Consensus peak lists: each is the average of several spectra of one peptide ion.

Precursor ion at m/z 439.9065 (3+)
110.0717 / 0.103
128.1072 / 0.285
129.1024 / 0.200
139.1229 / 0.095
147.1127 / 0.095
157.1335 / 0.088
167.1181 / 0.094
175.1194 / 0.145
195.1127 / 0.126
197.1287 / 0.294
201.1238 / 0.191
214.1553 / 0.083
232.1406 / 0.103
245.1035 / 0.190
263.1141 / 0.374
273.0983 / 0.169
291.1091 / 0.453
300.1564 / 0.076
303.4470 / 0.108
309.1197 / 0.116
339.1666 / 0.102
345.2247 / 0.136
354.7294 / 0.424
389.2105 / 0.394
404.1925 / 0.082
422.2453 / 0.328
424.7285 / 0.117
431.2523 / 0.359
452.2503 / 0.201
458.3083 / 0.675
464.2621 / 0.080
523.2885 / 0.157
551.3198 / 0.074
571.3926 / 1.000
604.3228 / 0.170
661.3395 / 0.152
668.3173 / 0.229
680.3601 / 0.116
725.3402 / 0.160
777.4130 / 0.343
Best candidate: QIDLAPEEFKK
Confidence in the match: confident, 99%
Not ruled out: none close
Mods: none | Backbone bonds with an ion: 5 of 10 | Protein match: Putative lipoprotein AcfD homolog (yghJ, P0CK95) | Position in protein: 207-217
Ion assignments:
110.0717 / 0.103 ?
128.1072 / 0.285 ?
129.1024 / 0.200 y1-H2O
139.1229 / 0.095 ?
147.1127 / 0.095 y1
157.1335 / 0.088 ?
167.1181 / 0.094 ?
175.1194 / 0.145 ?
195.1127 / 0.126 ?
197.1287 / 0.294 ?
201.1238 / 0.191 ?
214.1553 / 0.083 a2
232.1406 / 0.103 ?
245.1035 / 0.190 ?
263.1141 / 0.374 ?
273.0983 / 0.169 ?
291.1091 / 0.453 ?
300.1564 / 0.076 ?
303.4470 / 0.108 ?
309.1197 / 0.116 ?
339.1666 / 0.102 b3-H2O
345.2247 / 0.136 ?
354.7294 / 0.424 ?
389.2105 / 0.394 y6++
404.1925 / 0.082 ?
422.2453 / 0.328 ?
424.7285 / 0.117 y7++
431.2523 / 0.359 ?
452.2503 / 0.201 b4-H2O
458.3083 / 0.675 ?
464.2621 / 0.080 ?
523.2885 / 0.157 b5-H2O
551.3198 / 0.074 y4
571.3926 / 1.000 ?
604.3228 / 0.170 ?
661.3395 / 0.152 ?
668.3173 / 0.229 ?
680.3601 / 0.116 y5
725.3402 / 0.160 ?
777.4130 / 0.343 y6

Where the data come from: The specimen is from Escherichia coli. The experiment used HCD for fragmentation.